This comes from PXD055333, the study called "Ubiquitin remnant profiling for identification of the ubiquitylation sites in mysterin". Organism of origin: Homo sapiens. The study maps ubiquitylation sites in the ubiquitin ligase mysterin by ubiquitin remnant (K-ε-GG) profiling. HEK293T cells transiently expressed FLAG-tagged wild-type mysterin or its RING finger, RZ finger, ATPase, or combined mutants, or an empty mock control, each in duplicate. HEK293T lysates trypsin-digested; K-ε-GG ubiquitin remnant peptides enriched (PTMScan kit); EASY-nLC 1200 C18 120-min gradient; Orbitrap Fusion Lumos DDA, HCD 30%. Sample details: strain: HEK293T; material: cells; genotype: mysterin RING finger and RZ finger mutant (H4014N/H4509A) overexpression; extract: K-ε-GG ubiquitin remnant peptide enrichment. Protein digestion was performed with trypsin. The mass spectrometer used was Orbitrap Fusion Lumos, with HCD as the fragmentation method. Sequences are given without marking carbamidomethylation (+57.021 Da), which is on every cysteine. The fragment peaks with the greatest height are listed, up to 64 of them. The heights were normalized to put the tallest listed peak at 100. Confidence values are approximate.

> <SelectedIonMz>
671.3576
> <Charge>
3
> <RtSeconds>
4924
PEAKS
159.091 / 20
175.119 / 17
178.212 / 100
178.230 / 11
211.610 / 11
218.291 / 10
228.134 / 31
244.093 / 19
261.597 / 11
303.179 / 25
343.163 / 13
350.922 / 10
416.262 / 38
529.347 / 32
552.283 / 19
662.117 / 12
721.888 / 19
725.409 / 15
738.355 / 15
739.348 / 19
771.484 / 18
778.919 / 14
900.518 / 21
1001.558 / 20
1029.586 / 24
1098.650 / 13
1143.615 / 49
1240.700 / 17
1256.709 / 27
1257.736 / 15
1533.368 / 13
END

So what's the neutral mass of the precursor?
Computed: 2011.051 Da. Method: (m/z − 1.00728) × 3.

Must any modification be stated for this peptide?
Yes, it carries a diglycine remnant of ubiquitin on K11.

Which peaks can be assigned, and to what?
1143.615 = y8, 416.262 = y3, 529.347 = y4, 228.134 = internal LN, 1256.709 = y9, 303.179 = y2, 1029.586 = y7, 900.518 = y6, 159.091 = imm(W), 244.093 = b2, 739.348 = b6-NH3, 552.283 = b5-H2O, 721.888 = y10++, 771.484 = y5, 175.119 = y1, 738.355 = b6-H2O, 778.919 = y11++, 343.163 = b3

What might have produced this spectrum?
QDVLNWLNEEK[GG]IIQR [very high]